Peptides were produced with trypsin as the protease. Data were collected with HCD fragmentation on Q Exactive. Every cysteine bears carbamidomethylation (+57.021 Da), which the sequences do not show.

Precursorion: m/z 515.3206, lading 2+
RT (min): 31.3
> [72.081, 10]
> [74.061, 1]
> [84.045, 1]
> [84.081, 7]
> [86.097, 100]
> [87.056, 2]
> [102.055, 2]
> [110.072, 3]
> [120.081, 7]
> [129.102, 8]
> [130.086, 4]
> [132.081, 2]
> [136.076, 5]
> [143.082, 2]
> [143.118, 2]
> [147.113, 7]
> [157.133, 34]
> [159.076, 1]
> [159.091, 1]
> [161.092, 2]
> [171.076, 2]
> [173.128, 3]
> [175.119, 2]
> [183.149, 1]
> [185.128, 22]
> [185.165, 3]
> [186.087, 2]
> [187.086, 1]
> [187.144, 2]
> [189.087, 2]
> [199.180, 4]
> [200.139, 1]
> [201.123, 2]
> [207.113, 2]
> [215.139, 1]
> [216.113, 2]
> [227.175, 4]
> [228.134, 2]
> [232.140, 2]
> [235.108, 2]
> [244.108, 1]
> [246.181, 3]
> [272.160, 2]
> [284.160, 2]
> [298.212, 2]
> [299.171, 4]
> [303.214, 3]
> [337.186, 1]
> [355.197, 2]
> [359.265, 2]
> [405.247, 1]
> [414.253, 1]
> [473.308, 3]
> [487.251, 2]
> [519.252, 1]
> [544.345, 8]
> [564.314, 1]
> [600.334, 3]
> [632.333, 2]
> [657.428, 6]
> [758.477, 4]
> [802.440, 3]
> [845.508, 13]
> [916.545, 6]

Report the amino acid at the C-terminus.
K (lysine).

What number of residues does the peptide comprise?
A total of 10 residues.

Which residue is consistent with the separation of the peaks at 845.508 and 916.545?
With a residue mass of 71.037, alanine (A) matches the gap of 71.037.

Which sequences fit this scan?
#1 LASTLANIVK (prob. 0.99)

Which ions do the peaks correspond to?
147.113  y(1)
246.181  y(2)
359.265  y(3)
473.308  y(4)
544.345  y(5)
657.428  y(6)
758.477  y(7)
845.508  y(8)
916.545  y(9)
185.128  b(2)
272.160  b(3)
129.102  y(1)-H2O
130.086  y(1)-NH3
414.253  y(8)-H2O++
355.197  b(4)-H2O
157.133  a(2)
159.076  internal AS
161.092  internal ST-CO
171.076  internal ST-H2O
186.087  internal AN
187.144  internal TL-CO
189.087  internal ST
200.139  internal NI-CO
215.139  internal TL
228.134  internal NI
299.171  internal LAN
72.081  Imm-V
74.061  Imm-T
84.081  Imm-K-NH3
86.097  Imm-L/I
87.056  Imm-N

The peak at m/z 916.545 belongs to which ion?
m/z 916.545, ion y(9), the last 9 residues (ASTLANIVK), charge 1+.

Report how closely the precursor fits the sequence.
With a calculated m/z of 515.3188, the error comes to +3.5 ppm.